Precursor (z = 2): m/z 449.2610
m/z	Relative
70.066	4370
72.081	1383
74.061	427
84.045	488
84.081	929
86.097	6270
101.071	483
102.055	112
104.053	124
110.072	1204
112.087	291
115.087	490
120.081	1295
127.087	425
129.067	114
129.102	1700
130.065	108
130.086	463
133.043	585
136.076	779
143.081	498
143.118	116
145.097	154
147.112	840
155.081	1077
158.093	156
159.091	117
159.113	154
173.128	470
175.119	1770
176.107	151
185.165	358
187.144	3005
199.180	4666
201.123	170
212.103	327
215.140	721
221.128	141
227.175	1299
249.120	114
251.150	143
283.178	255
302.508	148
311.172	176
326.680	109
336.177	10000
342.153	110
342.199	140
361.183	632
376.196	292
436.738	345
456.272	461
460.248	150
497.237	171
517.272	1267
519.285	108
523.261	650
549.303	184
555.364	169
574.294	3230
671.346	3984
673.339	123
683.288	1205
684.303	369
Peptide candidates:
- ILPGGVADR, probability 0.65
- IIPGGVADR, probability 0.30
Peak labels (best match):
70.066  P immonium
72.081  V immonium
86.097  L/I immonium
112.087  R-NH3 immonium
127.087  int PG-CO
155.081  int PG
158.093  y1-NH3
175.119  y1
199.180  a2
212.103  int PGG
227.175  b2
311.172  int PGGV
336.177  y7^2
361.183  y3
460.248  y4
497.237  int PGGVAD
517.272  y5
574.294  y6
671.346  y7

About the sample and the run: The sample derives from Nasonia vitripennis. Digestion: trypsin. The peptides were measured on Q Exactive HF.